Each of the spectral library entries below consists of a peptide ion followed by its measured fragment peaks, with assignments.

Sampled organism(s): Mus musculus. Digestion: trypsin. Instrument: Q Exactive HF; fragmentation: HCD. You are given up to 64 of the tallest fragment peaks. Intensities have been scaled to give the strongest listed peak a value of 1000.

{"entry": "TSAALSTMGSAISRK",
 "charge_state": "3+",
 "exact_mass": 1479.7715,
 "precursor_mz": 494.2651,
 "mz": [104.053, 110.072, 116.071, 117.066, 120.081, 129.103, 130.086, 136.076, 143.082, 143.118, 145.061, 147.113, 157.133, 159.077, 161.092, 171.077, 171.113, 185.128, 187.145, 189.087, 200.103, 201.124, 213.618, 215.139, 228.098, 242.114, 246.109, 251.150, 303.213, 313.185, 327.178, 369.722, 380.718, 390.247, 404.190, 412.220, 425.235, 451.254, 458.221, 465.263, 466.733, 475.224, 475.761, 479.761, 503.331, 515.251, 519.276, 532.285, 575.818, 576.338, 603.324, 611.340, 646.851, 660.344, 661.406, 686.325, 704.368, 705.381, 718.422, 818.461, 849.460, 932.462, 950.512, 1037.540],
 "intensity": [542, 433, 267, 322, 317, 472, 348, 422, 444, 653, 452, 504, 342, 198, 904, 508, 378, 305, 304, 573, 166, 177, 171, 278, 262, 375, 314, 167, 375, 239, 209, 311, 173, 192, 203, 201, 212, 278, 202, 183, 420, 169, 173, 315, 209, 191, 436, 838, 294, 530, 626, 251, 297, 187, 252, 173, 311, 628, 1000, 456, 549, 196, 401, 561],
 "annotation": ["imm. M", "", "", "", "", "y1-H2O", "y1-NH3", "", "", "", "", "y1", "", "", "a2", "b2-H2O", "", "", "", "b2", "", "", "", "", "", "b3-H2O", "", "", "y2", "", "", "", "", "y3", "", "", "y8++", "", "", "", "", "", "y9++", "", "y4", "", "y10++", "", "y11++", "", "", "y12++", "y13++", "", "y6", "", "", "", "y7", "", "y8", "", "y9", "y10"]}
Chance of being right: 99%

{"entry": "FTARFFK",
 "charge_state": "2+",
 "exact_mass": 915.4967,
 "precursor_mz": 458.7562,
 "mz": [101.071, 102.055, 105.066, 110.072, 120.081, 129.102, 130.086, 136.076, 143.118, 145.061, 147.113, 159.092, 169.134, 171.113, 173.056, 173.128, 175.120, 176.107, 197.128, 201.122, 213.849, 221.105, 221.128, 231.113, 244.166, 249.123, 260.196, 285.135, 294.182, 298.171, 368.863, 371.706, 385.222, 387.182, 409.730, 427.762, 441.245, 449.755, 470.209, 476.265, 487.763, 488.265, 540.296, 587.320, 595.335, 597.349, 623.333, 639.315, 641.342, 650.367, 651.367, 656.340, 668.388, 726.415, 742.408, 743.471, 751.426, 752.411, 769.436, 770.429, 771.406, 779.422, 787.422, 788.416],
 "intensity": [30, 70, 14, 204, 1000, 278, 230, 109, 22, 28, 261, 32, 23, 24, 54, 59, 30, 150, 24, 18, 38, 14, 168, 21, 31, 46, 49, 13, 30, 34, 24, 89, 70, 24, 13, 20, 30, 45, 23, 48, 26, 31, 42, 14, 54, 33, 90, 23, 65, 35, 52, 63, 290, 14, 111, 37, 52, 70, 340, 174, 26, 25, 23, 35],
 "annotation": ["", "", "", "", "imm. F", "y1-H2O", "y1-NH3", "", "", "", "y1", "", "", "", "", "", "", "", "", "", "", "", "a2", "b2-H2O", "", "b2", "", "", "y2", "", "", "", "y6++", "", "", "", "", "p-H2O++", "", "b4", "", "", "", "", "a5", "y4", "b5", "", "", "", "y5-NH3", "", "y5", "", "", "", "y6-H2O", "y6-NH3", "y6", "", "", "", "", ""]}
Chance of being right: 99%

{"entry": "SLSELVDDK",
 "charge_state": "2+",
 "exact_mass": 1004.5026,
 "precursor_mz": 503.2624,
 "mz": [101.071, 102.055, 104.053, 105.066, 110.072, 120.081, 129.102, 130.087, 136.076, 143.118, 147.113, 156.077, 159.091, 159.113, 167.056, 169.134, 173.129, 183.113, 185.092, 189.088, 200.139, 201.123, 213.087, 215.139, 217.082, 243.133, 251.151, 260.196, 262.140, 284.172, 285.136, 299.063, 330.166, 339.164, 377.167, 397.257, 415.038, 476.236, 488.773, 494.763, 526.303, 530.346, 568.246, 589.322, 596.345, 617.274, 619.332, 639.383, 644.390, 645.263, 681.354, 693.362, 717.438, 718.355, 730.363, 745.438, 748.373, 776.370, 805.395, 830.522, 858.517, 875.427, 893.409, 921.414],
 "intensity": [47, 100, 44, 33, 276, 154, 245, 192, 120, 33, 335, 31, 44, 31, 38, 30, 1000, 44, 32, 40, 32, 279, 33, 34, 90, 39, 39, 79, 151, 61, 35, 93, 99, 44, 160, 38, 34, 99, 31, 31, 53, 34, 57, 145, 30, 31, 32, 49, 60, 77, 39, 31, 33, 60, 30, 112, 34, 42, 539, 35, 31, 35, 41, 47],
 "annotation": ["", "imm. E", "", "", "", "", "y1-H2O", "y1-NH3", "", "", "y1", "", "", "", "", "", "a2", "b2-H2O", "", "internal-SE-CO", "", "b2", "", "internal-EL-CO", "internal-SE", "internal-EL", "", "", "y2", "", "", "", "internal-LSE", "", "y3", "", "", "y4", "", "", "", "", "", "y5", "", "", "", "", "", "", "", "", "", "", "", "", "", "", "y7", "", "", "", "", ""]}
Chance of being right: 90%